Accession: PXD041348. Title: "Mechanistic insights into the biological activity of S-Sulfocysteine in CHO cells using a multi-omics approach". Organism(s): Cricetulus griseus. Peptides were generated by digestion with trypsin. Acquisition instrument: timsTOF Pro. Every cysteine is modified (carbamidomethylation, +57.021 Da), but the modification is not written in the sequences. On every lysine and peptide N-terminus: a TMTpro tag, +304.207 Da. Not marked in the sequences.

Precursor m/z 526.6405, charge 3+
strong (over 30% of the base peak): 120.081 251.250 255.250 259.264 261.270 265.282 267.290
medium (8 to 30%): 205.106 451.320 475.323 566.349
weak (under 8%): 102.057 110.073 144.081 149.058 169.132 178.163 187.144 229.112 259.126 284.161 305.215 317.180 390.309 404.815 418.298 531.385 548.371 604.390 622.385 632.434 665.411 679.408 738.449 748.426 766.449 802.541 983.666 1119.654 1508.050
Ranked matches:
1. LGFGSFVDK 95%
PTMs: only the fixed ones | Chemical formula: C62[13C]14H118N12[15N]4O19 | Mass error: -7.2 ppm | Intensity explained: 28% | Cleavages seen: 8 of 8 | Neutral mass: 1576.900 Da
Fragment matches: 451.32: y1+; 566.35: y2+; 665.41: y3+; 418.30: b1+; 475.32: b2+; 622.39: b3+; 679.41: b4+; 766.45: b5+; 748.43: b5-H2O+; 390.31: a1+; 738.45: a5+; 120.08: imm F; 305.22: tag ion